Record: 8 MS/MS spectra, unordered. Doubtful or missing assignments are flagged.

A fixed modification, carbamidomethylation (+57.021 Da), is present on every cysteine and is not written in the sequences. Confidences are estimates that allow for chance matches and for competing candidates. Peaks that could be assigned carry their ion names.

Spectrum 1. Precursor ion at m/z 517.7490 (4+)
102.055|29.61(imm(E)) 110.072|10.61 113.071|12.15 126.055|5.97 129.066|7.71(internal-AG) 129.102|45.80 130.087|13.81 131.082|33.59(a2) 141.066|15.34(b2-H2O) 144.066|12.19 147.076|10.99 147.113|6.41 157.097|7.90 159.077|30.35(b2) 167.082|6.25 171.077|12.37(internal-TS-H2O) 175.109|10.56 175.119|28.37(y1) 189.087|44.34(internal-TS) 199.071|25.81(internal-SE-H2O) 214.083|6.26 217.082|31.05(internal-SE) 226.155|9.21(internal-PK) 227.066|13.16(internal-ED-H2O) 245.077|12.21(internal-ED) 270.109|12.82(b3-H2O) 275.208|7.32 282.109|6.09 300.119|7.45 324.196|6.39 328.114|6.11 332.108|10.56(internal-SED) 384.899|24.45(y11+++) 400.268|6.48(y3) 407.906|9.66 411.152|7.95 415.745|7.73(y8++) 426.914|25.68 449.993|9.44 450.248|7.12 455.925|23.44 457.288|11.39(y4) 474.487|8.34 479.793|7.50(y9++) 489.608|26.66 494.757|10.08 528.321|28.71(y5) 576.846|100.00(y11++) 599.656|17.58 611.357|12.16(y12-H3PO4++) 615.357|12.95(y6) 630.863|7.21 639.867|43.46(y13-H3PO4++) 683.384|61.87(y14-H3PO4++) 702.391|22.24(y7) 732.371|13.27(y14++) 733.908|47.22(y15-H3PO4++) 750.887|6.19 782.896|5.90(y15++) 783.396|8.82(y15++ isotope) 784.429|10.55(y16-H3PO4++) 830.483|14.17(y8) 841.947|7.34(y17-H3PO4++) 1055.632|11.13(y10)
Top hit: ASEDTTSGS(+79.97)PPKKSSAGPKR
Probability: 0.99
Mods: phosphorylation on S9
Chemical formula: C81H139N26O35P
Taxon: Homo sapiens

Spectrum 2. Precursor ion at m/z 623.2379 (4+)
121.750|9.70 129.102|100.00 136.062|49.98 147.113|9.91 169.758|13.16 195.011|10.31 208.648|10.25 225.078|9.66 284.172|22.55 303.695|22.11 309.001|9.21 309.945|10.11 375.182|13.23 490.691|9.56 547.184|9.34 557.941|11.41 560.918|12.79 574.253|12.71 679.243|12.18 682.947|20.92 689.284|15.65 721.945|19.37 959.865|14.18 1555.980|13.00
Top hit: no peptide assigned

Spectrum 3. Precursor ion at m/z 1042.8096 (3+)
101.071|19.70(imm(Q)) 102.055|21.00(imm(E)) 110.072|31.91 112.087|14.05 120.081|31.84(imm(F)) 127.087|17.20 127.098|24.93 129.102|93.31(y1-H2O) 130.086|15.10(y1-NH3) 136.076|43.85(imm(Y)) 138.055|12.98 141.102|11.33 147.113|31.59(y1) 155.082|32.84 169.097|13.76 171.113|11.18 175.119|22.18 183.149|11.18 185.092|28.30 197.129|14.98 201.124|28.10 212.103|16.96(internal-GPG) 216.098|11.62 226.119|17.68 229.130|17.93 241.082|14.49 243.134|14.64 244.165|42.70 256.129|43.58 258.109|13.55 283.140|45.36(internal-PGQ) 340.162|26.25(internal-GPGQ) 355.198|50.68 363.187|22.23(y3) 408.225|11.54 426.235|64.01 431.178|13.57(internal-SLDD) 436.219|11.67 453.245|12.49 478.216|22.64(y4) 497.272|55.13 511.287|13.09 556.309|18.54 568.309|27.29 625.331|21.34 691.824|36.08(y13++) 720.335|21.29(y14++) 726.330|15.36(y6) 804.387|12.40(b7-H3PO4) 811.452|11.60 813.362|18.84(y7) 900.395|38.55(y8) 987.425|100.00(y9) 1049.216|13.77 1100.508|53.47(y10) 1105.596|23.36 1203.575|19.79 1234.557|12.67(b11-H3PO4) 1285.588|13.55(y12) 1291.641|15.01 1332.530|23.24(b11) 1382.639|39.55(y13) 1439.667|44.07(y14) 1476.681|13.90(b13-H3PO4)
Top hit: KISENS(+79.97)YSLDDLEIGPGQLSSSTFDSEK
Probability: 0.45
Runners-up: KIS(+79.97)ENSYSLDDLEIGPGQLSSSTFDSEK [0.45]
These differ only in where the modification sits.
Taxon: Homo sapiens

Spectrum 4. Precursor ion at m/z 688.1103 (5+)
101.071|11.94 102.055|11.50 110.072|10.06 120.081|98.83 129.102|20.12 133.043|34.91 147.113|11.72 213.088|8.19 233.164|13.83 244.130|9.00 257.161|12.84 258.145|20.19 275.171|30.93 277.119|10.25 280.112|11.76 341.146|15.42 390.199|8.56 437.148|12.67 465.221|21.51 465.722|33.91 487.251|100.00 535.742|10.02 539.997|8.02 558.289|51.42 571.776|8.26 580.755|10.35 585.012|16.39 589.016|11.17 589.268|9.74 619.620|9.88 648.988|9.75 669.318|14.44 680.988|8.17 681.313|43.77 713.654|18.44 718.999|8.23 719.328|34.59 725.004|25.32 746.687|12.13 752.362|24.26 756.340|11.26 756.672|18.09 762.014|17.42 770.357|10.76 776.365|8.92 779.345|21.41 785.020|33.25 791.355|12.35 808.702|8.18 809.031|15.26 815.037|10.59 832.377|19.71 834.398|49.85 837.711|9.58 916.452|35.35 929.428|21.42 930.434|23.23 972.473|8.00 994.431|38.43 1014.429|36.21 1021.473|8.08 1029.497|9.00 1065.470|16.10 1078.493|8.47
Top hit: no confident match

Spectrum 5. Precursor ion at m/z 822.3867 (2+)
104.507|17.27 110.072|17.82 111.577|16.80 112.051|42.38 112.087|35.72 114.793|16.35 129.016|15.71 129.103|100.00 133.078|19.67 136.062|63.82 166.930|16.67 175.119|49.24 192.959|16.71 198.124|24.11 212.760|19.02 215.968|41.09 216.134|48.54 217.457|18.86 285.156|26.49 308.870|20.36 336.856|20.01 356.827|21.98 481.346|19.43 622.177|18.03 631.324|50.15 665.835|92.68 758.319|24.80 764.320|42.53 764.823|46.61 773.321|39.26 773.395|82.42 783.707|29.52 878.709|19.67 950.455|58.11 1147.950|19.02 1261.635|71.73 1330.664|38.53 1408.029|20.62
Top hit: no peptide assigned

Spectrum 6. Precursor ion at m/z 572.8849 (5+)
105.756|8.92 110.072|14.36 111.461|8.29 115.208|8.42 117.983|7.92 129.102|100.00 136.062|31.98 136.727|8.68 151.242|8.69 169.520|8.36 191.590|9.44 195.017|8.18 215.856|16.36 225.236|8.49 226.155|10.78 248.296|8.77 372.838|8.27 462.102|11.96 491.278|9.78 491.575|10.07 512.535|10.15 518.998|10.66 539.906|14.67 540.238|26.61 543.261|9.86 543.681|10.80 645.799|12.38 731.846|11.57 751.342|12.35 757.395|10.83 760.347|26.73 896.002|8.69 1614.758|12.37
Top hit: unassigned

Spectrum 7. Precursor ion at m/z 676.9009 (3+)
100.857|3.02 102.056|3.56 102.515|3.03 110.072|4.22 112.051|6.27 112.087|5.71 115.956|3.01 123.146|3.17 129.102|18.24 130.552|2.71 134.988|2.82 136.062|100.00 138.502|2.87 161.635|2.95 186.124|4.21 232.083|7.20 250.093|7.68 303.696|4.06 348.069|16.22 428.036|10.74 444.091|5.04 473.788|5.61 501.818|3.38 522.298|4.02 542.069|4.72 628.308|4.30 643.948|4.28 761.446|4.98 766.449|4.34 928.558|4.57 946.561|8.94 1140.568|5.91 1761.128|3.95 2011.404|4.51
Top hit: none found

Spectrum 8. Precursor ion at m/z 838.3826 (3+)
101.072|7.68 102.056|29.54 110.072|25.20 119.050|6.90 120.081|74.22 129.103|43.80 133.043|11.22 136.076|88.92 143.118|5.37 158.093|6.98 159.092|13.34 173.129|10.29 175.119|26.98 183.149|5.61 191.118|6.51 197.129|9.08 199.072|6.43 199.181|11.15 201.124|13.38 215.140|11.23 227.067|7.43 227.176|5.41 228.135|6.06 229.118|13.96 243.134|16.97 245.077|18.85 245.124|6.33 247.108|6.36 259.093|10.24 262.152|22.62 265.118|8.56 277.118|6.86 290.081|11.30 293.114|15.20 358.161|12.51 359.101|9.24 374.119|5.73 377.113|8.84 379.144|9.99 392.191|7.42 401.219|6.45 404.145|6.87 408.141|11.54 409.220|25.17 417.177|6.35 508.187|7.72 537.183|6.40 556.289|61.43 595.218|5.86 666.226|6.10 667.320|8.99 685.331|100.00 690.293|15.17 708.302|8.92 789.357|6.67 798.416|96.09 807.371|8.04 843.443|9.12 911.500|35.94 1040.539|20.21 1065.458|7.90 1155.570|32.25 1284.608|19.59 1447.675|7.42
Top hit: unidentified

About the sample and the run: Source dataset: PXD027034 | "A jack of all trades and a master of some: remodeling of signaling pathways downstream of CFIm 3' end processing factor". The sample comes from Homo sapiens. The experiment used Q Exactive HF as its mass spectrometer.